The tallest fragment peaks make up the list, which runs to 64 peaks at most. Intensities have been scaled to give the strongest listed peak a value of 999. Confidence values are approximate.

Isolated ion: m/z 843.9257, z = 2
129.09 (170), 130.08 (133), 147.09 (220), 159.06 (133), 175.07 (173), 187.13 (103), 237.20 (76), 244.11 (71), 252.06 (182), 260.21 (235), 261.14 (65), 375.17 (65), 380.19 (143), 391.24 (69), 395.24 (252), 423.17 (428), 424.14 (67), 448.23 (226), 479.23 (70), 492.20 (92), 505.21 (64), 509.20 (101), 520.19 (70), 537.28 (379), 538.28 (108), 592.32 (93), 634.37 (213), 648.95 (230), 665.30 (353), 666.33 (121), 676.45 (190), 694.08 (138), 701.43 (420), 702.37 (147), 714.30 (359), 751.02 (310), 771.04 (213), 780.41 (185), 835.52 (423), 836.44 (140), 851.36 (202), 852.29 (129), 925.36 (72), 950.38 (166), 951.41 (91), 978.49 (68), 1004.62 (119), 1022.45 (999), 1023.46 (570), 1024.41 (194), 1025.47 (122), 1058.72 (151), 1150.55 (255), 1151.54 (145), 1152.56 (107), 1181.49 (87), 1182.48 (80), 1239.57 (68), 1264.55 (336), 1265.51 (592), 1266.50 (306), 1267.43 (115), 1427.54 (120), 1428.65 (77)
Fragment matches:
147.09  y1 +K
260.21  y2 +I
391.24  y3 +M
448.23  y4 +G
634.37  y5 +W
925.36  y8 +SGF
1022.45  y9 +P
1150.55  y10 +K
1264.55  y11 +N
701.43  y12++ +H
751.02  y13++ +V
187.13  b2 +GE
423.17  b4 +VH
537.28  b5 +N
665.30  b6 +K
1239.57  b11
648.95  b12++ +G
1427.54  b13 +M
714.30  b13++
771.04  b14++ +I
129.09  y1-H2O
520.19  b5-NH3
395.24  a4
509.20  a5
424.14  b4 M+1
538.28  b5 M+1
666.33  b6 M+1
1023.46  y9 M+1
1151.54  y10 M+1
1428.65  b13 M+1
Interpretation: GEVHNKPSGFWGMIK
Confidence: firm
Calculated mass: 1685.8348 Da
Precursor error: +1.2 ppm
Backbone bonds with an ion: 11 of 14
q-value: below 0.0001
Protein: Golgi pH regulator A (GPR89A, B7ZAQ6)
Order not fixed by the main ion series: G1-E2, S8-F10

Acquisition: The sample was obtained from Homo sapiens. Proteins were digested with trypsin. These are HCD spectra acquired on Orbitrap Fusion. Fragments were measured at unit resolution, so match them within 0.5 m/z.